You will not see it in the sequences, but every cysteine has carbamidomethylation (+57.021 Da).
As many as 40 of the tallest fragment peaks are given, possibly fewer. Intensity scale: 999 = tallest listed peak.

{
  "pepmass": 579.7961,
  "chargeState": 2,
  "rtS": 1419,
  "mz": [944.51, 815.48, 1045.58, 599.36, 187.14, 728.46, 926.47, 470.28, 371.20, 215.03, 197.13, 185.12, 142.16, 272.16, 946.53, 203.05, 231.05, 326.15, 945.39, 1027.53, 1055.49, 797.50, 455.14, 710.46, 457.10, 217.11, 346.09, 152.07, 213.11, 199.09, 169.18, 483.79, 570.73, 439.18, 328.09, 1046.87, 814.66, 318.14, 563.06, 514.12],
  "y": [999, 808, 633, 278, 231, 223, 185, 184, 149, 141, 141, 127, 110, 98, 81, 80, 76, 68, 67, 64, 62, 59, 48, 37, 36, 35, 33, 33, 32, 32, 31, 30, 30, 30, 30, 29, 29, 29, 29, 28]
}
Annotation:
185.12	y1
272.16	y2
371.20	y3
470.28	y4
599.36	y5
728.46	y6
815.48	y7
944.51	y8
1045.58	y9
215.03	b2
710.46	y6-H2O
797.50	y7-H2O
926.47	y8-H2O
1027.53	y9-H2O
197.13	b2-H2O
326.15	b3-H2O
187.14	a2
946.53	a9
570.73	parent-H2O++
945.39	y8 isotope
Possible identities:
1. ITESEEVVSR(+10) - very strong, 99%
Modifications: a heavy SILAC label on R10
Chemical formula: C41[13C]6H81N9[15N]4O20
Theoretical neutral mass: 1157.5804 Da
Precursor error: -2.3 ppm
Share of listed intensity explained: 85%
Bond coverage: 9 of 9
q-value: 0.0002
From protein: Prelamin-A/C (LMNA, P02545)
Position in protein: 63-72
Taxon: Homo sapiens
Measured neutral mass: 1157.578 Da
Order taken from the database: none

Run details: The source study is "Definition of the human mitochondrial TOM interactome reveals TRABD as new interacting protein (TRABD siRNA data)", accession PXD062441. Source organism: Homo sapiens. Enzyme used for proteolysis: trypsin. How were the spectra acquired? On Orbitrap Ascend, using HCD. MS2 resolution: low (0.5 m/z tolerance).